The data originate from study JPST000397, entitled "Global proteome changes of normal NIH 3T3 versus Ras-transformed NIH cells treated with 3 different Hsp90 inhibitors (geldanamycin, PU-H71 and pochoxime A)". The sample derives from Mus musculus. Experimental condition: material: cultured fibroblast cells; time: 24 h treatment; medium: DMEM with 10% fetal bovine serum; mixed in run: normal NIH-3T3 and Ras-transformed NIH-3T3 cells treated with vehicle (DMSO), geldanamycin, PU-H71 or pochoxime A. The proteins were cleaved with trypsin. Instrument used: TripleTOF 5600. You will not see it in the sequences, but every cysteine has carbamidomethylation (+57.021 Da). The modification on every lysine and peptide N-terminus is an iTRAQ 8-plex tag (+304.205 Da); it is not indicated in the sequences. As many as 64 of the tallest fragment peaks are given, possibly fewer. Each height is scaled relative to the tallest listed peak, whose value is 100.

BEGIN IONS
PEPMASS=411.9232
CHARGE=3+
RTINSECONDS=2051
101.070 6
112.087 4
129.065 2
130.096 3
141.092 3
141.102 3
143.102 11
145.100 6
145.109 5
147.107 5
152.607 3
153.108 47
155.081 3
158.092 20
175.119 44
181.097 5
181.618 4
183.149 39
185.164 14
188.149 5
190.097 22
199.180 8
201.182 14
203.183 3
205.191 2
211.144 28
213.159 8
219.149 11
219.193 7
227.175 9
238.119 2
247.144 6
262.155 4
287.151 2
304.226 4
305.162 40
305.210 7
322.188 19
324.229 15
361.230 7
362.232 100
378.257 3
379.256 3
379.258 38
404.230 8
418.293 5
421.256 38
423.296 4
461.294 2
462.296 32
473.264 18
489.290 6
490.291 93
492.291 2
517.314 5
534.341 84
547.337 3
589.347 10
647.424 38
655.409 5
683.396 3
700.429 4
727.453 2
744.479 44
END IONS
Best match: GQPLLVFR
Assignment confidence: 99%
PTMs: only the fixed ones
Formula: C51[13C]7H96N15[15N]O13
Calculated monoisotopic mass: 1232.7548 Da
Error: -5.7 ppm
Share of listed intensity explained: 74%
Bond coverage: 7 of 7
Organism: Mus musculus
Measured neutral mass: 1232.748 Da
Order not shown by the fragments: none
Peaks accounted for:
175.119	y1
322.188	y2
421.256	y3
534.341	y4
647.424	y5
744.479	y6
362.232	b1
490.291	b2
700.429	b4
158.092	y1-NH3
305.162	y2-NH3
404.230	y3-NH3
517.314	y4-NH3
727.453	y6-NH3
473.264	b2-NH3
683.396	b4-NH3
462.296	a2
183.149	int. PL-CO
185.164	int. LV-CO
199.180	int. LL-CO
211.144	int. PL
213.159	int. LV
219.149	int. VF-CO
227.175	int. LL
247.144	int. VF
324.229	int. PLL
423.296	int. PLLV
101.070	imm Q
112.087	imm R-NH3